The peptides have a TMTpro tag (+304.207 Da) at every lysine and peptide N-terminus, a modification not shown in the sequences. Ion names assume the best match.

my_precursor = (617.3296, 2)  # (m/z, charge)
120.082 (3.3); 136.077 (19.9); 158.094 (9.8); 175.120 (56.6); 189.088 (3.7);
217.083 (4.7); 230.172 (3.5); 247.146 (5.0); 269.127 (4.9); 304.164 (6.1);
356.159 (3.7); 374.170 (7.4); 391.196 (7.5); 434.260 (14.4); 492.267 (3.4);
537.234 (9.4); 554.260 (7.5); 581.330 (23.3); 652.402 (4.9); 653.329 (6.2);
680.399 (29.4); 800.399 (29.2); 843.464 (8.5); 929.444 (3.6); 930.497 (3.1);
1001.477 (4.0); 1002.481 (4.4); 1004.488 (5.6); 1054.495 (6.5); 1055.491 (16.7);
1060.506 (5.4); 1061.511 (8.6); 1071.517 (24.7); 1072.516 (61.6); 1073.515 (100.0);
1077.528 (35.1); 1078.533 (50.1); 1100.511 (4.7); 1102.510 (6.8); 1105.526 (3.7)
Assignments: 120.082 [F immonium], 136.077 [Y immonium], 158.094 [y1-NH3], 175.120 [y1], 304.164 [y2], 374.170 [y3-NH3], 391.196 [y3], 434.260 [b1], 537.234 [y4-NH3], 554.260 [y4], 581.330 [b2], 652.402 [a3], 653.329 [y5], 680.399 [b3], 800.399 [y6], 843.464 [b4], 930.497 [b5]
Candidates, best first:
1. EFVYSER: almost certain, 99%
Precursor error: +6.8 ppm
Matched intensity: 40%
Bonds covered: 6 of 6
Source protein: Myelin-associated glycoprotein (Mag, P20917)
Residues: 459-465
Protein's organism: Mus musculus
Neutral mass: 1232.645 Da
Residues whose order the peaks leave open: none

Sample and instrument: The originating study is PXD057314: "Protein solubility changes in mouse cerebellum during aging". Sample species: Mus musculus. Sample conditions: run type: fraction series; material: cerebellum; fraction: 54. The protease used was trypsin. Instrument and fragmentation method: Orbitrap Exploris 480, HCD.